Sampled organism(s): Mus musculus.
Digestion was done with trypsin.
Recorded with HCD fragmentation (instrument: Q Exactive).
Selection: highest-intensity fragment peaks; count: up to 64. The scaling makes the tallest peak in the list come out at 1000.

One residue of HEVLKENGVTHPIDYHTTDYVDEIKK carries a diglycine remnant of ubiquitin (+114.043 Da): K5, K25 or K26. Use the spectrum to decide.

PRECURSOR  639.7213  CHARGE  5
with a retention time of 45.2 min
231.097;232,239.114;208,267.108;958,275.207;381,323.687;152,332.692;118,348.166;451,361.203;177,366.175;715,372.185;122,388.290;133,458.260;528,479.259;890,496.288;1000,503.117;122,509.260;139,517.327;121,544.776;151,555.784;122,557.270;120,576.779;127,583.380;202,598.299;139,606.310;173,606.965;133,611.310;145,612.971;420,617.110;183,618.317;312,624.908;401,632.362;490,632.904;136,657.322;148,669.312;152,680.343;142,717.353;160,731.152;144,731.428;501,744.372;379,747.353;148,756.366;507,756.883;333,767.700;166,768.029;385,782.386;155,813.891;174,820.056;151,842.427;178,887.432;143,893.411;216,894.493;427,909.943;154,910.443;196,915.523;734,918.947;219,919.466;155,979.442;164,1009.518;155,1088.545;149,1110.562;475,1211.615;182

The modified residue is K5: HEVLK(+114.04)ENGVTHPIDYHTTDYVDEIKK. Looking at y5 at 632.362, y6 at 731.428 and y12 2+ at 756.366, the match is with K5, not with K25. For y5 at 632.362, y6 at 731.428 and y12 2+ at 756.366, K5 gives a match and placement on K26 gives none.

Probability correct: 99%
Peak identities: y2 at 275.207 | y3 at 388.290 | y4 at 517.327 | y5 at 632.362 | y6 at 731.428 | y7 at 894.493 | y8 at 1009.518 | y9 at 1110.562 | y9 2+ at 555.784 | y10 at 1211.615 | y10 2+ at 606.310 | y12 2+ at 756.366 | y13 2+ at 813.891 | y15 2+ at 918.947 | y15 3+ at 612.971 | y19 3+ at 744.372 | y20 3+ at 782.386 | b2 at 267.108 | b3 at 366.175 | b4 at 479.259 | b5 2+ at 361.203 | b10 2+ at 611.310 | b14 2+ at 842.427 | b19 3+ at 767.700 | b22 3+ at 893.411 | y15-H2O 2+ at 909.943 | y15-NH3 2+ at 910.443 | b3-H2O at 348.166 | a2 at 239.114 | int K(+114.04)E at 372.185 | b19 3+ iso1 at 768.029